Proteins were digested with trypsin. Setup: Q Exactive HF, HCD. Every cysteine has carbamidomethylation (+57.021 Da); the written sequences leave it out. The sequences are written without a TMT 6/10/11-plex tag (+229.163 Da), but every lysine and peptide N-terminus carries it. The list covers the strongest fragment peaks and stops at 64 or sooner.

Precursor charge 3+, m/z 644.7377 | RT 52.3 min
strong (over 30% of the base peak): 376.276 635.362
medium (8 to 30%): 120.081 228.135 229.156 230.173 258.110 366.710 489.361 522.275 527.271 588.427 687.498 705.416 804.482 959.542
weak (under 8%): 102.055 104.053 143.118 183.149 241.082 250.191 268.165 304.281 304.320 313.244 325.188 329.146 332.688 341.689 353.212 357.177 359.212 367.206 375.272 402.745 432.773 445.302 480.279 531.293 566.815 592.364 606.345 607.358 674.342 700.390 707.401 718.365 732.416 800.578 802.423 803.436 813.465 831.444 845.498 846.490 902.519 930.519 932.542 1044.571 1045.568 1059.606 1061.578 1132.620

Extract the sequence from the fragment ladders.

Neutral precursor mass: 1931.191 Da, from m/z 644.7377 at charge 3+.

y series, read from the C-terminus, starting from water plus a proton (19.018):
y1 376.276: +357.258 = K(+229.16)
y2 489.361: +113.085 = L/I
y3 588.427: +99.066 = V
y4 687.498: +99.071 = V
y5 800.578: +113.080 = L/I
Remaining mass between the last y ion and MH+: 1131.62 = a gap (residues unknown)

Reading from the N-terminal end, the b series starts at a proton (1.007):
b? 606.345: +605.338 = a gap (residues unknown)
b? 705.416: +99.071 = V
b? 804.482: +99.066 = V
b? 932.542: +128.060 = Q
b? 1061.578: +129.036 = E
b? 1132.620: +71.042 = A

From these steps alone: <605.338>VVQEALVVLK. Each L may be isoleucine.

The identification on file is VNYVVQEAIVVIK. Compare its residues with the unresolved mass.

605.338 Da is [+229.1629]-VNY, whose residues add up to 605.338.
Its calculated mass is 1931.186 Da, and the precursor gives 1931.191.

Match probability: 0.99
Fragment matches:
E immonium	102.055
int(VQ)	228.135
int(QE)	258.110
int(QEA)	329.146
int(VQE)	357.177
y1	376.276
y2	489.361
y3	588.427
b3	606.345
y4	687.498
b4	705.416
y5	800.578
b5	804.482
b6	932.542
b7	1061.578
b8	1132.620